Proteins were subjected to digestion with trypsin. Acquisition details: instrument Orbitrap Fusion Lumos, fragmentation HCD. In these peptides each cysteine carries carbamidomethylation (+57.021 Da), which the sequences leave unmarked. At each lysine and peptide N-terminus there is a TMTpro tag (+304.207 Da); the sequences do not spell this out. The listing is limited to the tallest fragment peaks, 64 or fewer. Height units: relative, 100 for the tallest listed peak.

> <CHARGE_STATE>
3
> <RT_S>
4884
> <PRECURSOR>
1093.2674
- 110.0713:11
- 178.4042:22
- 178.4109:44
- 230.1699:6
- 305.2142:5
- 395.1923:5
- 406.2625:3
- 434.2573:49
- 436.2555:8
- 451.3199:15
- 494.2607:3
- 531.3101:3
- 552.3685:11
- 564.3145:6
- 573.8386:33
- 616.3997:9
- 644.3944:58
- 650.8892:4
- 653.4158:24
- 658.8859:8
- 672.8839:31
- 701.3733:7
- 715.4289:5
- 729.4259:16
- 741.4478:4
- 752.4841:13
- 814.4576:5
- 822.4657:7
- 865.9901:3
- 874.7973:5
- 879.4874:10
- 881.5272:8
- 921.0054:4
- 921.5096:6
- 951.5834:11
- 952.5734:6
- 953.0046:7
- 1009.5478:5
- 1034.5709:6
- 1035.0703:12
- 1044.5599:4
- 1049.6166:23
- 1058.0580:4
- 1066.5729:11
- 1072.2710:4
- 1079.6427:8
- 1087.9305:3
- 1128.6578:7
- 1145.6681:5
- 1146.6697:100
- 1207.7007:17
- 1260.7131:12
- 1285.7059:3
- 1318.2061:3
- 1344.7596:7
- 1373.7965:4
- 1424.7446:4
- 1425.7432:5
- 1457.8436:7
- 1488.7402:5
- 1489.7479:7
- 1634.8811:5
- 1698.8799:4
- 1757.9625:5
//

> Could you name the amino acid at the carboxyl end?
K, that is, lysine.

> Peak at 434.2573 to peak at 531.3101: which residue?
The residue mass of proline (P) is 97.0528, which matches the gap of 97.0528.

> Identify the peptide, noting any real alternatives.
EPLPPIQQHIWNM[Oxidation]LNPPAEVTTK
Conf.: 99%

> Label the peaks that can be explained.
y8 = 1146.67, b3 = 644.39, b1 = 434.26, y8^2+ = 573.84, b9^2+ = 672.88, y3 = 653.42, y7 = 1049.62, b8 = 1207.70, b10^2+ = 729.43, y1 = 451.32, y4 = 752.48, y9 = 1260.71, b15^2+ = 1066.57, y2 = 552.37, b6 = 951.58, imm. H = 110.07, b12^2+ = 879.49, a3 = 616.40, y5 = 881.53, internal PPIQ = 436.26, b7 = 1079.64, y8-H2O = 1128.66, b9 = 1344.76, b11^2+ = 822.47, b10 = 1457.84, b13^2+ = 953.00, internal PPIQQH = 701.37, internal PPIQQ = 564.31, internal PPAE = 395.19, y12 = 1634.88, cleaved tag = 305.21, b14^2+ = 1009.55, b12 = 1757.96, b4 = 741.45, y10 = 1373.80, b15-NH3^2+ = 1058.06, a1 = 406.26, internal PPAEV = 494.26, b2 = 531.31

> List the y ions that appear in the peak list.
y1, y2, y3, y4, y5, y7, y8, y9, y10 and y12.

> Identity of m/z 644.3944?
That peak, m/z 644.3944, is b3: the first 3 residues (EPL), charge 1+.

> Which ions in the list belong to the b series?
b1, b2, b3, b4, b6, b7, b8, b9, b10, b11, b12, b13, b14 and b15.

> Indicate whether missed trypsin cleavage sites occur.
None were missed.